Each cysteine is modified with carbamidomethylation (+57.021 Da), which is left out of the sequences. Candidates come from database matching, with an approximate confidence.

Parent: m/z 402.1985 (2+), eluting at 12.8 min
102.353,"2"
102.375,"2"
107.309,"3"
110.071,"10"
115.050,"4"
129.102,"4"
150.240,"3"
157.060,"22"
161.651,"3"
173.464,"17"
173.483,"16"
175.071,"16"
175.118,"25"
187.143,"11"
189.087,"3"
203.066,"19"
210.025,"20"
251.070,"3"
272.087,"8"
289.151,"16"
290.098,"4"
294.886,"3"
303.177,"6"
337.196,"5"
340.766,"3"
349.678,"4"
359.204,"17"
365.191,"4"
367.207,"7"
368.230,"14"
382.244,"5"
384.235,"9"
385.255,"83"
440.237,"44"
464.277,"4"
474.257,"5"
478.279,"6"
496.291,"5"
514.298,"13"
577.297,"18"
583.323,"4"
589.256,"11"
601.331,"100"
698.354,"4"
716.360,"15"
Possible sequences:
* SDSEPLR (0.99)
Chemical formula: C32H54N10O14
Matched intensity: 52%
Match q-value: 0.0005
From protein: Acetyl-CoA/biotin carboxylase (cut6, B6K3W9)
Protein's organism: Schizosaccharomyces japonicus
Measured neutral mass: 802.382 Da
Stretches of unproven order: P5-L6
Fragment matches: 175.071 a2 | 175.118 y1 | 203.066 b2 | 272.087 b3-H2O | 290.098 b3 | 349.678 y6-H2O 2+ | 368.230 y3-NH3 | 385.255 y3 | 496.291 y4-H2O | 514.298 y4 | 583.323 y5-H2O | 601.331 y5 | 698.354 y6-H2O | 716.360 y6

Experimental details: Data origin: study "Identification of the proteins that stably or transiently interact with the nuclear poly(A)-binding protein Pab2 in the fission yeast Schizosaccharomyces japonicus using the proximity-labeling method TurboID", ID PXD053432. The analysed material came from Schizosaccharomyces japonicus. Recorded for this sample: material: vegetative cells; genotype: parental strain (untagged); treatment: no bait (parental control); extract: streptavidin enrichment of biotinylated proteins. Peptides were generated by digestion with trypsin. Instrument used: Orbitrap Fusion. Fragmentation used: HCD.